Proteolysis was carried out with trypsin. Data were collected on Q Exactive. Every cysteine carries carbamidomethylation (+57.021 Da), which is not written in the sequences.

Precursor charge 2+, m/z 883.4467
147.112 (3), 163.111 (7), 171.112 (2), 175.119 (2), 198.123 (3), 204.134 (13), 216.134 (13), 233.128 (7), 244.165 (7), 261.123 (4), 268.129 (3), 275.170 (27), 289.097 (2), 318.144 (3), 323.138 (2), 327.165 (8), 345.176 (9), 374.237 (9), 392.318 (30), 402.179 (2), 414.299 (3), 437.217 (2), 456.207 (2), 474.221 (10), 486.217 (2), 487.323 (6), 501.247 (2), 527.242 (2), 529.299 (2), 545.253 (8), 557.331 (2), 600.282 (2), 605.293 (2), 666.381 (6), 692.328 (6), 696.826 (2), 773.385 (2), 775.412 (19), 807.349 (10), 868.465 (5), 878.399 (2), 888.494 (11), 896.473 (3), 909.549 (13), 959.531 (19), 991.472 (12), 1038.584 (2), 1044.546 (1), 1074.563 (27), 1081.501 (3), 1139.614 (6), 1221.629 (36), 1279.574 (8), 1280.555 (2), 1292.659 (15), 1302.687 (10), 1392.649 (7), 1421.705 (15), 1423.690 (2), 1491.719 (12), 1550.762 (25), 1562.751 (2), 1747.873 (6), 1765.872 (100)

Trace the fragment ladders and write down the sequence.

With a charge of 2+, the precursor at m/z 883.4467 amounts to 1764.879 Da as a neutral molecule.

y series, C-terminal end first, starting from the mass of water plus a proton (19.018):
y1 147.112: +128.094 = K
y2 204.134: +57.022 = G
y3 275.170: +71.036 = A
y4 374.237: +99.067 = V
y5 487.323: +113.086 = L/I
y7 775.412: +288.089 = a gap that could be C(+57.02) + Q
y8 888.494: +113.082 = L/I
y9 959.531: +71.037 = A
y10 1074.563: +115.032 = D
y11 1221.629: +147.066 = F
y12 1292.659: +71.030 = A
y13 1421.705: +129.046 = E
y14 1550.762: +129.057 = E
Interval from the last y ion to the full peptide (MH+): 215.12 = a gap that could be K + S

Start at 1.007 (a proton) and follow the b series from the N-terminus:
b2 216.134: +215.127 = a gap that could be K + S
b3 345.176: +129.042 = E
b4 474.221: +129.045 = E
b5 545.253: +71.032 = A
b6 692.328: +147.075 = F
b7 807.349: +115.021 = D
b8 878.399: +71.050 = A
b9 991.472: +113.073 = L/I
b11 1279.574: +288.102 = a gap that could be C(+57.02) + Q
b12 1392.649: +113.075 = L/I
b13 1491.719: +99.070 = V
b14 1562.751: +71.032 = A
Interval from the last b ion to the full peptide (MH+ less H2O): 185.12 = a gap that could be G + K

From these steps alone: {215.127}EEAFDAL{288.102}LVAGK. L stands for leucine or isoleucine, which have the same mass.

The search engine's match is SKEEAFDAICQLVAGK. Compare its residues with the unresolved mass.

215.127 = SK (calculated 215.127)
288.102 = C(cam)Q (calculated 288.089)
Total: 1764.872 Da calculated, 1764.879 Da from the precursor.

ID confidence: high
Fragment matches: y1 147.112 | y2 204.134 | y3 275.170 | y4 374.237 | y5 487.323 | y7 775.412 | y8 888.494 | y9 959.531 | y10 1074.563 | y11 1221.629 | y12 1292.659 | y13 1421.705 | y14 1550.762 | b2 216.134 | b3 345.176 | b4 474.221 | b5 545.253 | b6 692.328 | b7 807.349 | b8 878.399 | b9 991.472 | b11 1279.574 | b12 1392.649 | b12 2+ 696.826 | b13 1491.719 | b14 1562.751 | b2-H2O 198.123 | b3-H2O 327.165 | b4-H2O 456.207 | b5-H2O 527.242 | precursor 1765.872 | internal-VA 171.112 | internal-CQ 289.097 | internal-ICQ 402.179 | internal-CQLV 501.247